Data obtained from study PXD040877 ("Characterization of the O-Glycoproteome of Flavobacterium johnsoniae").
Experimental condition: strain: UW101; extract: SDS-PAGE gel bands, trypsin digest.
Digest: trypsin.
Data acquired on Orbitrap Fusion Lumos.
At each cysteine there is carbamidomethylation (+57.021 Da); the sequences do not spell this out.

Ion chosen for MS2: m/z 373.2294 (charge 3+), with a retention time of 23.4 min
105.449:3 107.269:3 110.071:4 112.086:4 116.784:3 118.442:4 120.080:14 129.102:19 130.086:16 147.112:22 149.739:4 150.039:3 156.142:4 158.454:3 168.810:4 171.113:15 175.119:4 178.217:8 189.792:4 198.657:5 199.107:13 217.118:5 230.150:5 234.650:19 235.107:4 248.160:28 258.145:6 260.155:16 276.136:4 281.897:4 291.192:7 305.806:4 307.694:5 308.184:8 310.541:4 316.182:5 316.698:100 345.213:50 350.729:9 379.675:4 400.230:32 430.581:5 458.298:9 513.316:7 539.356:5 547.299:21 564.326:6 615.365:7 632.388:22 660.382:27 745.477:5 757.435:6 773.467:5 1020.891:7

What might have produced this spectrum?
* RKDFIIPTK, very high

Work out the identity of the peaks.
112.086 -> immonium R-NH3 | 120.080 -> immonium F | 129.102 -> y1-H2O+ | 130.086 -> y1-NH3+ | 147.112 -> y1+ | 230.150 -> y2-H2O+ | 248.160 -> y2+ | 345.213 -> y3+ | 400.230 -> b3+ | 458.298 -> y4+ | 547.299 -> b4+ | 632.388 -> a5+ | 660.382 -> b5+ | 745.477 -> a6+ | 773.467 -> b6+